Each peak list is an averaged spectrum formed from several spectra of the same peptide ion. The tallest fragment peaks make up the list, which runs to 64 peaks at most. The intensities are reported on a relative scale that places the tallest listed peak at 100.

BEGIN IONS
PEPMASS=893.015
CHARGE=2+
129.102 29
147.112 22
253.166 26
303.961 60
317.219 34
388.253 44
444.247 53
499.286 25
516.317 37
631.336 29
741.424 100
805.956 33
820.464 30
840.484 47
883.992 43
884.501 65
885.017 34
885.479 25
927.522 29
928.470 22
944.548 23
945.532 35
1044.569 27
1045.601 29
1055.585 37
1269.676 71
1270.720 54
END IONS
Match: LRVSVADVSKVDQAGLK
Assignment confidence: firm
Elemental formula: C77H137N23O25
Share of listed intensity explained: 69%
Backbone bonds with an ion: 9 of 16
Source protein: PTS system glucose-specific EIICB component (ptsG, P69786)
Residues: 425-441
Taxon: Escherichia coli
Order not shown by the fragments: L1-D7, G15-L16
Fragment matches:
  129.102 y1-18
  147.112 y1
  253.166 b2-17
  317.219 y3
  388.253 y4
  499.286 y5-17
  516.317 y5
  631.336 y6
  741.424 b7
  840.484 b8
  883.992 precursor-18^2
  884.501 precursor-17^2
  885.017 precursor-17^2 M+1
  927.522 b9
  945.532 y9
  1044.569 y10
  1055.585 b10
  1269.676 b12

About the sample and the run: The sample comes from Escherichia coli. For these spectra the fragmentation method was HCD.